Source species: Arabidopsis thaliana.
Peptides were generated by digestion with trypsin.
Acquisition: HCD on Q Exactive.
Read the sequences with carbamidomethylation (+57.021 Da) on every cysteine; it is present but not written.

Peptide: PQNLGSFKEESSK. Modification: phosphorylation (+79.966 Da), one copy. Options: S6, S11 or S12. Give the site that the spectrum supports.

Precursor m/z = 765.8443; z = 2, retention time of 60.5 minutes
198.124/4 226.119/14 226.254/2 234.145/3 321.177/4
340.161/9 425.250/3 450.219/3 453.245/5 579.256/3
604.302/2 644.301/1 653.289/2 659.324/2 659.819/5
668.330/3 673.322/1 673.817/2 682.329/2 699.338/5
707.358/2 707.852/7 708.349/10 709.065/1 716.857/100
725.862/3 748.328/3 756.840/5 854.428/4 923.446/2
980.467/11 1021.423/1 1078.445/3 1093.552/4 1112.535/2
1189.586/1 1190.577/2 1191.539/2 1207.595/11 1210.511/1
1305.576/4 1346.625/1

It is on S6, making the peptide PQNLGS(ph)FKEESSK. It is S6, and not S11, that fits y3 at 321.177, y4 at 450.219 and y7 at 854.428. Looking at y3 at 321.177, y4 at 450.219 and y7 at 854.428, the match is with S6, not with S12.

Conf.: 0.99
Explained peaks: 234.145 y2; 321.177 y3; 450.219 y4; 579.256 y5; 707.358 y6; 854.428 y7; 1021.423 y8; 1078.445 y9; 1191.539 y10; 1305.576 y11; 653.289 y11²⁺; 226.119 b2; 340.161 b3; 453.245 b4; 1210.511 b10; 923.446 y8-H3PO4; 980.467 y9-H3PO4; 1093.552 y10-H3PO4; 1207.595 y11-H3PO4; 604.302 y11-H3PO4²⁺; 668.330 y12-H3PO4²⁺; 1112.535 b10-H3PO4; 198.124 a2; 425.250 a4; 716.857 precursor-H3PO4²⁺; 756.840 precursor-H2O²⁺